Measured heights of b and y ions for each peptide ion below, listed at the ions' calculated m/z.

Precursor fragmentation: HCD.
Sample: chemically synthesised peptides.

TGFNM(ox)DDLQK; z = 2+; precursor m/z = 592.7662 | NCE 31
{147.113, 100} (y1)
{879.388, 36} (y7)
{159.076, 34} (b2)
{440.197, 32} (y7 2+)
{765.345, 25} (y6)
{503.282, 16} (y4)
{1026.456, 14} (y8)
{388.255, 13} (y3)
{618.309, 13} (y5)
{275.171, 11} (y2)
{306.145, 10} (b3)
{797.277, 9} (b7)
{513.732, 7} (y8 2+)
{420.188, 7} (b4)
{567.223, 5} (b5)
{1083.478, 4} (y9)
{383.176, 2} (y6 2+)

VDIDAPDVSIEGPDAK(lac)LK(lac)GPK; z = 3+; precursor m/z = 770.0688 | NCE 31
{215.103, 100} (b2)
{1154.642, 98} (y10)
{301.187, 81} (y3)
{514.251, 64} (b5)
{1097.620, 59} (y9)
{577.824, 56} (y10 2+)
{549.314, 54} (y9 2+)
{814.503, 42} (y6)
{244.166, 41} (y2)
{501.303, 31} (y4)
{1283.684, 30} (y11)
{147.113, 27} (y1)
{328.187, 25} (b3)
{1000.567, 23} (y8)
{726.330, 22} (b7)
{614.387, 21} (y5)
{443.274, 18} (y7 2+)
{897.978, 17} (y16 2+)
{885.540, 17} (y7)
{642.346, 12} (y11 2+)
{933.496, 12} (y17 2+)
{1396.768, 6} (y12)
{407.755, 3} (y6 2+)

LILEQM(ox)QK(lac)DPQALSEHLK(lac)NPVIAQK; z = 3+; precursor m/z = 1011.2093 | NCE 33
{923.015, 100} (y16 2+)
{227.175, 95} (b2)
{346.208, 70} (y3)
{459.293, 38} (y4)
{655.414, 38} (y6)
{980.529, 32} (y17 2+)
{147.113, 29} (y1)
{769.457, 28} (y7)
{969.573, 25} (y8)
{340.259, 24} (b3)
{1435.790, 22} (y12)
{275.171, 21} (y2)
{1080.587, 21} (y18 2+)
{810.459, 13} (y14 2+)
{1219.716, 13} (y10)
{774.941, 12} (y13 2+)
{1144.616, 11} (y19 2+)
{1082.657, 11} (y9)
{1548.874, 11} (y13)
{1346.684, 10} (y22 2+)
{1072.571, 9} (b8)
{1845.023, 8} (y16)
{718.399, 7} (y12 2+)
{1619.911, 6} (y14)
{744.396, 6} (b6)
{1218.134, 6} (y20 2+)
{469.302, 5} (b4)